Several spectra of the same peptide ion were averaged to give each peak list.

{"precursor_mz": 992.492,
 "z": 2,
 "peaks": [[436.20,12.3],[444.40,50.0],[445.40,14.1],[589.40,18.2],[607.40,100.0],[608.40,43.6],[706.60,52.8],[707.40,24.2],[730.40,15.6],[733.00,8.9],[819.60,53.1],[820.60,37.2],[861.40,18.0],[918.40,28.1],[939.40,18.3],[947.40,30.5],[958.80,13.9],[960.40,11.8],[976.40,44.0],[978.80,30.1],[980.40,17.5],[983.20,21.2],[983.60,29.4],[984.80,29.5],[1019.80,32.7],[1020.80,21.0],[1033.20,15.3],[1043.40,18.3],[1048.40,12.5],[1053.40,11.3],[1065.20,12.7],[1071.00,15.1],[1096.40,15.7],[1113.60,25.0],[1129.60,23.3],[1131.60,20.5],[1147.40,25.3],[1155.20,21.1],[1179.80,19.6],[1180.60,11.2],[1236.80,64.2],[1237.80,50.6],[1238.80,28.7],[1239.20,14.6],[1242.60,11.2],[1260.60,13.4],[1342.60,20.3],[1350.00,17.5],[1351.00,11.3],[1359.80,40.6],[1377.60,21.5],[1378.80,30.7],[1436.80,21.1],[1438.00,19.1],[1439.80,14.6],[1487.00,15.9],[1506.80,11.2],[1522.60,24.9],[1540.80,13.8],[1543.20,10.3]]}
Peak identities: 444.40 (y4), 607.40 (y5), 706.60 (y6), 819.60 (y7), 1019.80 (y9), 1179.80 (y10), 1236.80 (y11), 1350.00 (y12), 1436.80 (y13), 1377.60 (b13), 1540.80 (b14), 589.40 (y5-H2O), 730.40 (b7-H2O), 947.40 (b9-H2O), 1048.40 (b10-H2O), 1260.60 (b12-H2O), 1359.80 (b13-H2O), 983.60 (p-H2O++), 445.40 (y4 isotope), 608.40 (y5 isotope), 707.40 (y6 isotope), 1020.80 (y9 isotope), 1237.80 (y11 isotope), 1351.00 (y12 isotope), 1438.00 (y13 isotope)
Candidate peptides:
1. EGETMSLGC[+57.0215]TVIVYPTVK [near certain]
Elemental formula: C86H142N20O29S2 | Calculated mass: 1982.9693 Da | Explained intensity: 53%

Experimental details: Source organism: Danio rerio. Fragmentation method: CID. Low-resolution MS/MS; allow 0.5 m/z on fragment masses.